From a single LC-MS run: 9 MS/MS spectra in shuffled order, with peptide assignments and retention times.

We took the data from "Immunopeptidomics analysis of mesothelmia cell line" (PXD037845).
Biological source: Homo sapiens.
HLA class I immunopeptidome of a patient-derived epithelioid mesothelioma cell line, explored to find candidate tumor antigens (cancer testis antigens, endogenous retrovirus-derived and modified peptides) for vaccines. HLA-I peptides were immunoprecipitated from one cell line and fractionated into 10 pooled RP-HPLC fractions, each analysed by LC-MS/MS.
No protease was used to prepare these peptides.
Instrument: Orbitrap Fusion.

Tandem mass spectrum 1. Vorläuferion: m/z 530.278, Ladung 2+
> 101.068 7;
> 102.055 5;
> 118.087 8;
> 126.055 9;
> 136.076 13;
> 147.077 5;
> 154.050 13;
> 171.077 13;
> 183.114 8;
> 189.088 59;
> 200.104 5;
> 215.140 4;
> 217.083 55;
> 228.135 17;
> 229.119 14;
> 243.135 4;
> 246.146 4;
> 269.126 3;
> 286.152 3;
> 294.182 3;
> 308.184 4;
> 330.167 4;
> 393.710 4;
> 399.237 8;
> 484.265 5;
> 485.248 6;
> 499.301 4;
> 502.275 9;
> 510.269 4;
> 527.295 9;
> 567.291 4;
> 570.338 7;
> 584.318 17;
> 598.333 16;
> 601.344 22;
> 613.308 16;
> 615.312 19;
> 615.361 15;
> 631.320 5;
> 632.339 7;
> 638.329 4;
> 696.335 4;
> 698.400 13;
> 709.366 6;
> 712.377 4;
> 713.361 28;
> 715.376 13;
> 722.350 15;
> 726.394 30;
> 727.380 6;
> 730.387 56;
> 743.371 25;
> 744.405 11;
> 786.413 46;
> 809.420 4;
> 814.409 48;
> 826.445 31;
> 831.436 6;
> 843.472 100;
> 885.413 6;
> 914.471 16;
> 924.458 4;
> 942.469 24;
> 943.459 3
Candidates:
1) SEIERQAQV - firm
Ions assigned: 102.06 immonium E; 118.09 y1; 189.09 a2; 200.10 internal QA; 215.14 internal EI-28; 217.08 b2; 228.14 y2-18; 229.12 y2-17; 243.14 internal EI; 246.15 y2; 286.15 internal ER; 330.17 b3; 399.24 internal IER; 484.27 internal RQAQ; 485.25 internal ERQA; 527.30 internal IERQ; 584.32 y5-17; 601.34 y5; 615.31 b5; 712.38 y6-18; 713.36 y6-17; 715.38 a6; 730.39 y6; 743.37 b6; 786.41 a7; 814.41 b7; 826.45 y7-17; 843.47 y7; 914.47 a8; 924.46 b8-18; 942.47 b8
RT: 25.7 min

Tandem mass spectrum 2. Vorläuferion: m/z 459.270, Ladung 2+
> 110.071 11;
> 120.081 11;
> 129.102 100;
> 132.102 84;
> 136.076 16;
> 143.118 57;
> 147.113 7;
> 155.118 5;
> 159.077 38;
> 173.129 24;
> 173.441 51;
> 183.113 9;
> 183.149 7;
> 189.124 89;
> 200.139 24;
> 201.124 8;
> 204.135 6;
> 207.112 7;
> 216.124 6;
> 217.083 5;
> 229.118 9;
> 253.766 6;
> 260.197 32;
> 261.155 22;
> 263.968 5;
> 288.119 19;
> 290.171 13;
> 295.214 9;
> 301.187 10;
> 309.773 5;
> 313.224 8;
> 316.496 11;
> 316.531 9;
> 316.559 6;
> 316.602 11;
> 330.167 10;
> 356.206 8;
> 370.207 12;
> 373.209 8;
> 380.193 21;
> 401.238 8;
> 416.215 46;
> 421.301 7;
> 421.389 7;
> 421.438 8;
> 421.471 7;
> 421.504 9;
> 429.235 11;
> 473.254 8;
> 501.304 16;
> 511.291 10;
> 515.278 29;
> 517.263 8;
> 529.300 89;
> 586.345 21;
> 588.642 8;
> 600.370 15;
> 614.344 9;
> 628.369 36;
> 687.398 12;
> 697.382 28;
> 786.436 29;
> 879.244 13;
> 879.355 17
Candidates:
1) KATDIVTGL - firm
Ions assigned: 132.10 y1; 183.11 b2-17; 189.12 y2; 200.14 b2; 288.12 internal ATD; 290.17 y3; 301.19 b3; 330.17 internal TDI; 356.21 b7-18(2+); 416.22 b4; 429.24 internal TDIV; 501.30 a5; 511.29 b5-18; 529.30 b5; 600.37 a6; 628.37 b6; 786.44 b8
RT: 48.4 min

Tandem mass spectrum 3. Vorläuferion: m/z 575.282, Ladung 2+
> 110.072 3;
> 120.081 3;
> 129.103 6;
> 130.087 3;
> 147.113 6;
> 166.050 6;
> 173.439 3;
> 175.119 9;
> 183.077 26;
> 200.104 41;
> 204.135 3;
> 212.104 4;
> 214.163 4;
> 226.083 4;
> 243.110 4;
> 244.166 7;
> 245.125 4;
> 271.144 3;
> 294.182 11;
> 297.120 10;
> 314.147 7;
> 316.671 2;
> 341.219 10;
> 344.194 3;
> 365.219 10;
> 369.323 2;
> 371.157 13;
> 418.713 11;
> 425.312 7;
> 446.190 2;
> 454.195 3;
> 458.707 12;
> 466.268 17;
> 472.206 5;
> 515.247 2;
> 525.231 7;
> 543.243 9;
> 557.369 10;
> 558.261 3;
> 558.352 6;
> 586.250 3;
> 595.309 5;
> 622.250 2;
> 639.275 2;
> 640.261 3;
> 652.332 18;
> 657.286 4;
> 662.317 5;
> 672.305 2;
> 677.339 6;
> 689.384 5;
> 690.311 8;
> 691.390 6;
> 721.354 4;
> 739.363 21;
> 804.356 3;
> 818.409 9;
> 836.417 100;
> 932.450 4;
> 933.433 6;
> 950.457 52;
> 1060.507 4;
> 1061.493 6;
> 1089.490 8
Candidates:
1) AQNPSGETAFK - firm
Ions assigned: 120.08 immonium F; 129.10 y1-18; 130.09 y1-17; 147.11 y1; 183.08 b2-17; 200.10 b2; 212.10 internal NP; 243.11 internal QN; 294.18 y2; 297.12 b3-17; 314.15 b3; 365.22 y3; 371.16 internal PSGE; 418.71 y8(2+); 466.27 y4; 472.21 internal PSGET; 543.24 internal PSGETA; 595.31 y5; 652.33 y6; 721.35 y7-18; 739.36 y7; 818.41 y8-18; 836.42 y8; 932.45 y9-18; 933.43 y9-17; 950.46 y9; 1060.51 y10-18; 1061.49 y10-17
RT: 25.3 min

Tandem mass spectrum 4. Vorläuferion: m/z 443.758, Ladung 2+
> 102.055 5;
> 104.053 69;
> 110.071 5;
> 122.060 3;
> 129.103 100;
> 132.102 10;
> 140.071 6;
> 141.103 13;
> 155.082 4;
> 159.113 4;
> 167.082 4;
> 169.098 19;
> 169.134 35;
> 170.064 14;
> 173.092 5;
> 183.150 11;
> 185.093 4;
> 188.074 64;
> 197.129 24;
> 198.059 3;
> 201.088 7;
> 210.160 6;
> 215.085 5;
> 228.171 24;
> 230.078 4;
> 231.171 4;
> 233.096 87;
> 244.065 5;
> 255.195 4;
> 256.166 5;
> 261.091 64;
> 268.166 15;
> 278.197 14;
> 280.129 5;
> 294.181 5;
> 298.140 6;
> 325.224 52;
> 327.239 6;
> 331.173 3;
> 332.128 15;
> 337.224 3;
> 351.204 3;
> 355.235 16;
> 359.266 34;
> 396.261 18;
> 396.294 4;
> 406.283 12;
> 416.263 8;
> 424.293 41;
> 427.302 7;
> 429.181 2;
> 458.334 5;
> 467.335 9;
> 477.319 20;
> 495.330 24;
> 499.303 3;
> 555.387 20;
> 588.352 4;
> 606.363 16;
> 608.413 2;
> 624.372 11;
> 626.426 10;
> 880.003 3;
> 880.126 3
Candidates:
1) MEAPVKVI - firm
Ions assigned: 102.06 immonium E; 104.05 immonium M; 132.10 y1; 231.17 y2; 233.10 a2; 261.09 b2; 268.17 internal APV; 278.20 y5(2+); 280.13 internal EAP-18; 298.14 internal EAP; 325.22 internal PVK; 327.24 internal VKV; 332.13 b3; 359.27 y3; 396.26 internal APVK; 424.29 internal PVKV; 429.18 b4; 458.33 y4; 555.39 y5; 626.43 y6
RT: 47.6 min

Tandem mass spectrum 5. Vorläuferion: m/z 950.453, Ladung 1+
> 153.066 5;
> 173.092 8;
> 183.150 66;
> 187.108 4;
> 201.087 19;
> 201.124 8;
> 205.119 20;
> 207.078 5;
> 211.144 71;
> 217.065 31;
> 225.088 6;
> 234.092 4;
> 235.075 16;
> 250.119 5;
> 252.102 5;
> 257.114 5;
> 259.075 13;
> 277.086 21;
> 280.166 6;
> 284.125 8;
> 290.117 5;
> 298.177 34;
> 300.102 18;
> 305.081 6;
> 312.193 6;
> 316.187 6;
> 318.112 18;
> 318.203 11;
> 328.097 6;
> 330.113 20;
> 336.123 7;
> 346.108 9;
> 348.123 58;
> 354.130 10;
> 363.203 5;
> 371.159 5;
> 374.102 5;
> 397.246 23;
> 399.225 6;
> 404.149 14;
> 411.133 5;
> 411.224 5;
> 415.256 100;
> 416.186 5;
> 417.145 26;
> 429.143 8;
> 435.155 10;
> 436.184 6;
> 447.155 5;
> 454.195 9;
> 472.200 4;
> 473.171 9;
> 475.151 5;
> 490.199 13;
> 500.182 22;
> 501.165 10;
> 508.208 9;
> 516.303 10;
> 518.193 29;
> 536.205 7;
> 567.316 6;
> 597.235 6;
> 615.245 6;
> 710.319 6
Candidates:
1) AEM[Oxidation]STPLSV - firm
Ions assigned: 173.09 a2; 187.11 y2-18; 201.09 b2; 205.12 y2; 280.17 internal PLS-18; 284.13 b3-64; 298.18 internal PLS; 312.19 internal TPL; 318.11 internal M[Oxidation]ST-18; 318.20 y3; 336.12 internal M[Oxidation]ST; 348.12 b3; 371.16 b4-64; 397.25 y4-18; 399.23 internal STPL; 415.26 y4; 417.15 b4-18; 435.16 b4; 508.21 a5; 516.30 y5; 518.19 b5-18; 536.21 b5; 615.25 b6-18
RT: 49.6 min

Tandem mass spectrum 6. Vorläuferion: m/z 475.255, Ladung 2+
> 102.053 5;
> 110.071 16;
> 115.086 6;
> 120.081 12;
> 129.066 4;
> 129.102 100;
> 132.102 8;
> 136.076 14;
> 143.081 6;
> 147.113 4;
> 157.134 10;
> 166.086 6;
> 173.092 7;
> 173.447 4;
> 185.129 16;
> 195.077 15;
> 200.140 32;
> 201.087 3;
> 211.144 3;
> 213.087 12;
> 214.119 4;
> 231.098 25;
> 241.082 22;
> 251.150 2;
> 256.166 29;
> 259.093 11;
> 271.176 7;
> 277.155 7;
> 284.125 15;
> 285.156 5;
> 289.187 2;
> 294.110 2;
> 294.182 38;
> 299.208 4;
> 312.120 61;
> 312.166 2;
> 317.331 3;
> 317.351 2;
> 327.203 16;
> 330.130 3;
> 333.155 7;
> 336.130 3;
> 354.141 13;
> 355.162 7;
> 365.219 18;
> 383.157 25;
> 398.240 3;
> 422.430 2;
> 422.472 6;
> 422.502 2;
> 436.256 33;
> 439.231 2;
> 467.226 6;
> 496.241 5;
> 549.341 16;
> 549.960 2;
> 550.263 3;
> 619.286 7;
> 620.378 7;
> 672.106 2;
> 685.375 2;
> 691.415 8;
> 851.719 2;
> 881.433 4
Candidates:
1) EEAALAAKF - firm
Ions assigned: 115.09 internal AA-28; 120.08 immonium F; 143.08 internal AA; 157.13 internal AL-28; 166.09 y1; 173.09 internal EA-28; 185.13 internal AL; 200.14 internal AK; 201.09 internal EA; 231.10 a2; 241.08 b2-18; 256.17 internal AAL; 259.09 b2; 271.18 internal AAK; 277.16 y2-17; 294.18 y2; 312.12 b3-18; 327.20 internal AALA; 330.13 b3; 365.22 y3; 383.16 b4-18; 436.26 y4; 496.24 b5-18; 549.34 y5; 620.38 y6; 691.42 y7
RT: 45.2 min

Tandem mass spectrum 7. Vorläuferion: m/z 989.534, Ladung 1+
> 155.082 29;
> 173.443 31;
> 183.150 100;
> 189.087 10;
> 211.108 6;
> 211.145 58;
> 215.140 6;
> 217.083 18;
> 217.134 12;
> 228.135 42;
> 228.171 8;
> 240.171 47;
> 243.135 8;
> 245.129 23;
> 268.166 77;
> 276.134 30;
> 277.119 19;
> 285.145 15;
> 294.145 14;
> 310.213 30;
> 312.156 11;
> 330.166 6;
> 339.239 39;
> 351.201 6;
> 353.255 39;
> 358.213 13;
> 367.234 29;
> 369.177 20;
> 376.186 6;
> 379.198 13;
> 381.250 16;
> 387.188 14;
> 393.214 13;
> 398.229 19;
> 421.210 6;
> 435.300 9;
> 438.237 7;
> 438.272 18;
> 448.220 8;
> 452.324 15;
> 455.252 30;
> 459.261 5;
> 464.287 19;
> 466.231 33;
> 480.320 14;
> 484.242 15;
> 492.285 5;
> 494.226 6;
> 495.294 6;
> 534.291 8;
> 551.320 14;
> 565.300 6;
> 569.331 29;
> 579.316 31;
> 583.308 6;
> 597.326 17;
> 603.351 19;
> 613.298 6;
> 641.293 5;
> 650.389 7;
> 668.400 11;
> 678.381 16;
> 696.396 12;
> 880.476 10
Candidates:
1) SELGPIVQF - firm
Ions assigned: 189.09 a2; 217.08 b2; 276.13 y2-18; 294.15 y2; 330.17 b3; 369.18 b4-18; 387.19 b4; 393.21 y3; 466.23 b5-18; 484.24 b5; 569.33 a6; 579.32 b6-18; 597.33 b6; 603.35 y5; 668.40 a7; 678.38 b7-18; 696.40 b7
RT: 86.4 min

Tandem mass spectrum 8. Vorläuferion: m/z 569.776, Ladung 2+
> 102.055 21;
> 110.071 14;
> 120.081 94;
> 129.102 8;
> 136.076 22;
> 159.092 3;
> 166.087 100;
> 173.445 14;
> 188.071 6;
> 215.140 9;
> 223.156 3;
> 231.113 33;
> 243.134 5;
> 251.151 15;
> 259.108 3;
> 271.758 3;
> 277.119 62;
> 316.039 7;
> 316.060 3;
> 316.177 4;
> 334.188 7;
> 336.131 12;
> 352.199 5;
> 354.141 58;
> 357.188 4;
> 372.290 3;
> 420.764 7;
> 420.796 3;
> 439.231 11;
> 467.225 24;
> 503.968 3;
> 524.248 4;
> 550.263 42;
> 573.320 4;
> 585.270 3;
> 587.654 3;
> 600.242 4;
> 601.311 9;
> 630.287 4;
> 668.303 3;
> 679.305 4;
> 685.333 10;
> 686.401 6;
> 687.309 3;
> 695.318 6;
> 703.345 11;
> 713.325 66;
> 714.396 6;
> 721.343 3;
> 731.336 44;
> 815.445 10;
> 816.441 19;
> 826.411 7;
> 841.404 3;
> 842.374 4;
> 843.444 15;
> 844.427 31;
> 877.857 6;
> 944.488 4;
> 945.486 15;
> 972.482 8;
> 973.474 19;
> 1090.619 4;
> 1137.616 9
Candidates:
1) SEHLTYLEF - firm
Ions assigned: 102.06 immonium E; 110.07 immonium H; 120.08 immonium F; 136.08 immonium Y; 166.09 y1; 215.14 internal LT; 223.16 internal HL-28; 243.13 internal LE; 251.15 internal HL; 277.12 y2-18; 334.19 internal HLT-18; 336.13 b3-18; 352.20 internal HLT; 354.14 b3; 439.23 a4; 467.23 b4; 550.26 b5-18; 703.35 a6; 713.33 b6-18; 731.34 b6; 826.41 b7-18; 844.43 b7
RT: 78.2 min

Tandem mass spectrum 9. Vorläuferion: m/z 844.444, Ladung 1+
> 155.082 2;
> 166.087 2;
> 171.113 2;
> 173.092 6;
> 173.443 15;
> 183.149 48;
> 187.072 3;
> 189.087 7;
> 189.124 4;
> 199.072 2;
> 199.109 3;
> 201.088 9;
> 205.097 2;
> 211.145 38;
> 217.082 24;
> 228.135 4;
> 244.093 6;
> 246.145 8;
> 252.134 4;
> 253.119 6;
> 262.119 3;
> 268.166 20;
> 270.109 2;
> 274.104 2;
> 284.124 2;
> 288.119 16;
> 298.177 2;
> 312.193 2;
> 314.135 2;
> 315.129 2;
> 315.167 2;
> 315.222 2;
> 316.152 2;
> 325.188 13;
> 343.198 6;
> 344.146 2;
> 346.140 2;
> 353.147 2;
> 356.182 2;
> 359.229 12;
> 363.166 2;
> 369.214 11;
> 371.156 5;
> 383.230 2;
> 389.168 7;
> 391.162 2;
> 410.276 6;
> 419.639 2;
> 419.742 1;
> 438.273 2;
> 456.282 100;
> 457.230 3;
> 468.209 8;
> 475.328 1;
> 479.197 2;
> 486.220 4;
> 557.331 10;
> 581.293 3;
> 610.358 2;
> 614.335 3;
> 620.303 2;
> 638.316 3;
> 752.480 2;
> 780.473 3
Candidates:
1) SEATPLGGI - firm
Ions assigned: 155.08 internal AT-18; 171.11 y2-18; 173.09 internal AT; 183.15 internal PL-28; 189.09 a2; 189.12 y2; 199.11 internal TP; 201.09 internal EA; 211.15 internal PL; 217.08 b2; 228.14 y3-18; 246.15 y3; 268.17 internal PLG; 288.12 b3; 312.19 internal TPL; 325.19 internal PLGG; 359.23 y4; 369.21 internal TPLG; 371.16 b4-18; 383.23 internal ATPL; 389.17 b4; 456.28 y5; 468.21 b5-18; 486.22 b5; 557.33 y6; 581.29 b6-18; 610.36 y7-18; 638.32 b7-18
RT: 60.9 min